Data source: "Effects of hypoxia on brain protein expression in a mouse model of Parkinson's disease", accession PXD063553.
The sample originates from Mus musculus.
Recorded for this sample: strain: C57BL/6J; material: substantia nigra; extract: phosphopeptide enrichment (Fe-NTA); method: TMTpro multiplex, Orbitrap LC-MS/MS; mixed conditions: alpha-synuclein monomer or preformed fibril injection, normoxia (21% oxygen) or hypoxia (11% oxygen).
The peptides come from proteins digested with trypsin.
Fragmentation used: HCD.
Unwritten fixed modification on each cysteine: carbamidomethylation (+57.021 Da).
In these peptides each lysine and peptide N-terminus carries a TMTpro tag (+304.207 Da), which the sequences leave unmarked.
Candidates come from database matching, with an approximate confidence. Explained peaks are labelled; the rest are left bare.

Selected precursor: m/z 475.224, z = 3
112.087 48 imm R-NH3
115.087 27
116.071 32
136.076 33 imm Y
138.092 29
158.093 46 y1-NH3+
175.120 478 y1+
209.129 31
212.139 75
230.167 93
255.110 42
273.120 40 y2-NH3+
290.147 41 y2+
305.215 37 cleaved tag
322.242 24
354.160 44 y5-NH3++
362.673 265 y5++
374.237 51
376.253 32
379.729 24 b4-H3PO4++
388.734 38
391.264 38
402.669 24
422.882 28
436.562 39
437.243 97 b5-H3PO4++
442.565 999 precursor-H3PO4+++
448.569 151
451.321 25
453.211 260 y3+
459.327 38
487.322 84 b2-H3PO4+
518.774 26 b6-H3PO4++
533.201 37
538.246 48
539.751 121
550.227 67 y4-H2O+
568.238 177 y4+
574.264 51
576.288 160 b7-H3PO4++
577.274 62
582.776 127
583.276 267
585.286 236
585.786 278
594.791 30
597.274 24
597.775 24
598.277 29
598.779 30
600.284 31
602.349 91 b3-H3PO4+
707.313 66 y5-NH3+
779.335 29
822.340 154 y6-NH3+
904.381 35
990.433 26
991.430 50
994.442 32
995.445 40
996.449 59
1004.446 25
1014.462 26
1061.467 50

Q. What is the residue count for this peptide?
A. Number of residues: 8.

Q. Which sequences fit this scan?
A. S[Phospho]IDRDYDR
Estimated probability: 99%

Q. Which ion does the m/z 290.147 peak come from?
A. m/z 290.147 is identified as y2+, representing the last 2 residues (DR), charge 1+.